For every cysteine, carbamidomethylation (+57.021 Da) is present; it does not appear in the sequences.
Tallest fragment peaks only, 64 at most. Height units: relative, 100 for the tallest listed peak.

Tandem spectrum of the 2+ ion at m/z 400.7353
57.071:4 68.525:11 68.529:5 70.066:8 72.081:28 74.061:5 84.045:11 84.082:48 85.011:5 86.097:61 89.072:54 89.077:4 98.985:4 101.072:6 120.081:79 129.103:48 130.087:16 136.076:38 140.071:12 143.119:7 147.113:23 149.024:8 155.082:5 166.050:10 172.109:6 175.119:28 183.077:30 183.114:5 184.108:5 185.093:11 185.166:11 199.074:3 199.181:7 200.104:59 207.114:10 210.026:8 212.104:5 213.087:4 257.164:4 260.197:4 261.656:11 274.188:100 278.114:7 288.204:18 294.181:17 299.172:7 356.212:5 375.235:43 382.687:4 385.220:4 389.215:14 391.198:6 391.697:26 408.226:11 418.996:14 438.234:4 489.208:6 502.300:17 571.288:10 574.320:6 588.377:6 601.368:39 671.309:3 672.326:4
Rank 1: AQVIDVR (firm)
Molecular formula: C34H61N11O11
Intensity explained: 38%
Measured neutral mass: 799.456 Da
Order taken from the database: A1-Q2
Fragment annotation:
ion	m/z
imm(V)	72.081
imm(Q-NH3)	84.045
imm(L/I)	86.097
imm(Q)	101.072
a2	172.109
y1	175.119
b2-NH3	183.077
b2	200.104
y2-NH3	257.164
y2	274.188
b3	299.172
y6-H2O²⁺	356.212
y3	389.215
y4	502.300
y5	601.368

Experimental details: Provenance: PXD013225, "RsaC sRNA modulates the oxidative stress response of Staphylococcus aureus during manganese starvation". The biological source of the sample is Staphylococcus aureus. Sample details: material: cytoplasmic proteins; method: label-free nanoLC-MS/MS. The protease used was trypsin.